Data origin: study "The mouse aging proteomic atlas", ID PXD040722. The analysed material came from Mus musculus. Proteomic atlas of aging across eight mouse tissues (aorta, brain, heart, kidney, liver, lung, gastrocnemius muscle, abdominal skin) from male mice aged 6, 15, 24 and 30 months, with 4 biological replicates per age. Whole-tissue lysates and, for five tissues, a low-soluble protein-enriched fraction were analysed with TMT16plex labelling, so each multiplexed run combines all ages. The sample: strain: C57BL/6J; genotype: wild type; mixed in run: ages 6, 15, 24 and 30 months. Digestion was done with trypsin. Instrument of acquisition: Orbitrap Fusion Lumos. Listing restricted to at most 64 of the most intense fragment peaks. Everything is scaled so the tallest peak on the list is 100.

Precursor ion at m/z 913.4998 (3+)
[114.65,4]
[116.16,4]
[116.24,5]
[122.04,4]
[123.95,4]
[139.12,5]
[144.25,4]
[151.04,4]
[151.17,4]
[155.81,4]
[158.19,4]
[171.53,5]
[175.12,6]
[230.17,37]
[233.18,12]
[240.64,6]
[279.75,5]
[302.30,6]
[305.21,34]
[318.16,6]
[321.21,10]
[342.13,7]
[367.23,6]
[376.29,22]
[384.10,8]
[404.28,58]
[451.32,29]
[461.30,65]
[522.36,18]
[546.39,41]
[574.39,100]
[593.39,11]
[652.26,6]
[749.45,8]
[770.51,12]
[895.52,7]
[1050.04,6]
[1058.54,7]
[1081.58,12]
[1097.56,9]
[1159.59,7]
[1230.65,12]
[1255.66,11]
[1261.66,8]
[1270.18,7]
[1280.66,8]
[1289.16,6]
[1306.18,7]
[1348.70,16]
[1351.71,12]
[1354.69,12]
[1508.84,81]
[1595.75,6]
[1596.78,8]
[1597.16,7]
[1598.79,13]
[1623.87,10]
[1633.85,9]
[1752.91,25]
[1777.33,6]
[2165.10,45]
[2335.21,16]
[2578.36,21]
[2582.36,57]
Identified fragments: y1 451.32, y2 522.36, y3 593.39, y6 895.52, y8 1081.58, y12 1508.84, y13 1623.87, y14 1752.91, y18 2165.10, y20 2335.21, b1 404.28, b2 461.30, b3 574.39, b5 770.51, b9 1230.65, y20-NH3++ 1159.59, a1 376.29, a3 546.39, intact tag 305.21
Likeliest peptide: [+304.2071]-VGIPVTDEN[+0.9840]GTRLGESTNAAK[+304.2071]
Estimated confidence: 99%
Matched intensity: 59%
Bond coverage: 12 of 20
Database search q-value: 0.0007
Source protein: Sideroflexin-1 (Sfxn1, Q99JR1)
Protein positions: 203-223
Protein's organism: Mus musculus
Precursor neutral mass: 2737.478 Da